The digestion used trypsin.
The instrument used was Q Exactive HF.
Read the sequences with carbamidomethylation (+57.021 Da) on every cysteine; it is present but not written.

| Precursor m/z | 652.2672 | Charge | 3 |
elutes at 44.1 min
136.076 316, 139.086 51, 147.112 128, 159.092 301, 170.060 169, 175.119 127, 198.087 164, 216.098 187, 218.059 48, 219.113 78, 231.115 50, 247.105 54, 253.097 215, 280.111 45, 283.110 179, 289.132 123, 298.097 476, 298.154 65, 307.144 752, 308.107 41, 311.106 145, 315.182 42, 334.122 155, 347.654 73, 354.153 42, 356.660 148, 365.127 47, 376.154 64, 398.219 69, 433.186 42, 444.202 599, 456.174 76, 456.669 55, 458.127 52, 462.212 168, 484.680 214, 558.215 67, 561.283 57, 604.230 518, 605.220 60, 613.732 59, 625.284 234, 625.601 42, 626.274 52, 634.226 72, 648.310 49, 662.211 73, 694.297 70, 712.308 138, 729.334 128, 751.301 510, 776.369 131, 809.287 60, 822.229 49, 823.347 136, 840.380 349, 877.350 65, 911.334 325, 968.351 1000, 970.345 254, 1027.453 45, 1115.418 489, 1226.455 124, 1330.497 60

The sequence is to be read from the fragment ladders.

At charge 3+, a precursor m/z of 652.2672 gives a neutral mass of 1953.780 Da.

y-ion ladder, read starting at the C-terminus, from H2O plus a proton (19.018):
y1 147.112: +128.094 = K
y2 307.144: +160.032 = C(+57.02)
y3 444.202: +137.058 = H
y4 604.230: +160.028 = C(+57.02)
y5 751.301: +147.071 = F
y6 911.334: +160.033 = C(+57.02)
y7 968.351: +57.017 = G
y8 1115.418: +147.067 = F
y10 1330.497: +215.079 = maybe N + T, or Q + S; order not shown
End of the y ladder to MH+: 624.29 = an unresolved gap

b-ion series, N-terminus onward, starting at 1.007 (a proton):
b2 315.182: +314.175 = maybe K + W; order not shown
b3 462.212: +147.030 = M(+15.99)
b4 625.284: +163.072 = Y
b5 712.308: +87.024 = S
b6 840.380: +128.072 = Q

Combined: <314.175>M[Oxidation]YSQFGCFCHCK. These steps give only the mass of each gap.

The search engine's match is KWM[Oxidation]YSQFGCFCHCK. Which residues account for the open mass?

- KW: calculated 314.174, observed 314.175
Peptide mass: 1953.778 Da (calculated).

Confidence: 99%
Peak annotations:
mz,ion
147.112,y1 +K
307.144,y2 +C
444.202,y3 +H
604.230,y4 +C
751.301,y5 +F
376.154,y5++
911.334,y6 +C
456.174,y6++
968.351,y7 +G
484.680,y7++
1115.418,y8 +F
558.215,y8++
1330.497,y10 +SQ
315.182,b2 +KW
462.212,b3 +M[Oxidation]
625.284,b4 +Y
712.308,b5 +S
356.660,b5++
840.380,b6 +Q
289.132,y2-H2O
1226.455,y9-NH3
613.732,y9-NH3++
298.154,b2-NH3
398.219,b3-CH4SO
561.283,b4-CH4SO
648.310,b5-CH4SO
694.297,b5-H2O
347.654,b5-H2O++
776.369,b6-CH4SO
823.347,b6-NH3
198.087,internal-SQ-H2O
216.098,internal-SQ
218.059,internal-GC
280.111,internal-CF-CO
283.110,internal-M[Oxidation]Y-CO
298.097,internal-CH
308.107,internal-CF
311.106,internal-M[Oxidation]Y
334.122,internal-WM[Oxidation]
365.127,internal-FGC
458.127,internal-CHC
136.076,imm Y
159.092,imm W